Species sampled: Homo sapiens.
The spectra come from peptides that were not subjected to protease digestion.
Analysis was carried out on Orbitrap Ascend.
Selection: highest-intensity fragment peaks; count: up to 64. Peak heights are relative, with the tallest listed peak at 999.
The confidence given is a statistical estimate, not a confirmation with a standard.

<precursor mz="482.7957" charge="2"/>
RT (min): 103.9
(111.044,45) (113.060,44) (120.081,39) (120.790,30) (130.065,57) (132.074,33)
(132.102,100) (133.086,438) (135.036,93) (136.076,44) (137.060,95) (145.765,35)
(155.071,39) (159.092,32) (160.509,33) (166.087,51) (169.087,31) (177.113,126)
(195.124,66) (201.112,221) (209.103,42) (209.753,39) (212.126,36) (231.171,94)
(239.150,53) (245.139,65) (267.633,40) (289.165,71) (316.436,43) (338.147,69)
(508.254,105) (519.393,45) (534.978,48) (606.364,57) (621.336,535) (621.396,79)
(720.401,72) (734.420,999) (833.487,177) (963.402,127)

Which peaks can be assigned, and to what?
mz,ion
132.102,y1
209.103,b2
231.171,y2
338.147,b3
508.254,b5
621.336,b6
734.420,b7
833.487,b8

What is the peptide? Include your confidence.
AHELGLLVI (0.99)

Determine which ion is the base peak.
m/z 734.420 is identified as b7, representing the first 7 residues (AHELGLL), charge 1+.

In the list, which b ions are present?
b2, b3, b5, b6, b7 and b8.

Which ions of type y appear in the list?
y1 and y2.